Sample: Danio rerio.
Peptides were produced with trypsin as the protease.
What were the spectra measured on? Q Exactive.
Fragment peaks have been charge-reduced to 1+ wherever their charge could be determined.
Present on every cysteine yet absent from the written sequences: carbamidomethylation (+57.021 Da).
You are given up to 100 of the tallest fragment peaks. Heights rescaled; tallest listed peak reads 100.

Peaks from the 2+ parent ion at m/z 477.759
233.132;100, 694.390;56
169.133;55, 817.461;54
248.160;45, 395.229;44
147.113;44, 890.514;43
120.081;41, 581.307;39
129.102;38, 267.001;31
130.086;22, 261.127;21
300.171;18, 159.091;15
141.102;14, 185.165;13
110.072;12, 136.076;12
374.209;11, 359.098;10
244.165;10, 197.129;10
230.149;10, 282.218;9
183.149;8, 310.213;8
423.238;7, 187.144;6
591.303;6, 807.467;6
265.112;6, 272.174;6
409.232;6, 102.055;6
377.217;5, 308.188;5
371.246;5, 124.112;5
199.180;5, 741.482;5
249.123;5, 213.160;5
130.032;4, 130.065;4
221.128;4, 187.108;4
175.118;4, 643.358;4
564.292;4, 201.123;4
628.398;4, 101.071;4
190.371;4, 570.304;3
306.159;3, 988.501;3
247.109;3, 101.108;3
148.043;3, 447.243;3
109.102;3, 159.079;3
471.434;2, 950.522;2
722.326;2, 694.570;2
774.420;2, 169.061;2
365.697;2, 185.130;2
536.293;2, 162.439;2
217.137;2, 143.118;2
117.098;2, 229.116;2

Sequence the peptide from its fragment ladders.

Taking the precursor at m/z 477.759 with its charge of 2+, we get a neutral mass of 953.503 Da.

y-ion ladder, read starting at the C-terminus, from H2O plus a proton (19.018):
y1 147.113: +128.095 = K
y2 248.160: +101.047 = T
y3 395.229: +147.069 = F
y4 581.307: +186.078 = W
y5 694.390: +113.083 = L/I
y6 807.467: +113.077 = L/I
Remainder from the last y ion to MH+: 147.04 = M(+15.99)

b ladder, read from the N-terminal end, beginning with a proton (1.007):
b2 261.127: +260.120 = a gap consistent with L/I + M(+15.99), or P + Y
b3 374.209: +113.082 = L/I

The assignment is M[Oxidation]IIWFTK, and calculation gives its mass as 953.504 Da. The ladders do not distinguish L from I.

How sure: 0.99
What each peak is: a2+ = 233.132, y5+ = 694.390, y2+ = 248.160, y3+ = 395.229, y1+ = 147.113, imm. F = 120.081, y4+ = 581.307, y1-H2O+ = 129.102, y1-NH3+ = 130.086, b2+ = 261.127, int IW = 300.171, imm. W = 159.091, b3+ = 374.209, b2-CH4SO+ = 197.129, y2-H2O+ = 230.149, b3-CH4SO+ = 310.213, y6+ = 807.467, int IW-CO = 272.174, y3-H2O+ = 377.217, int FT = 249.123, int FT-CO = 221.128, b5-CH4SO+ = 643.358, imm. K = 101.108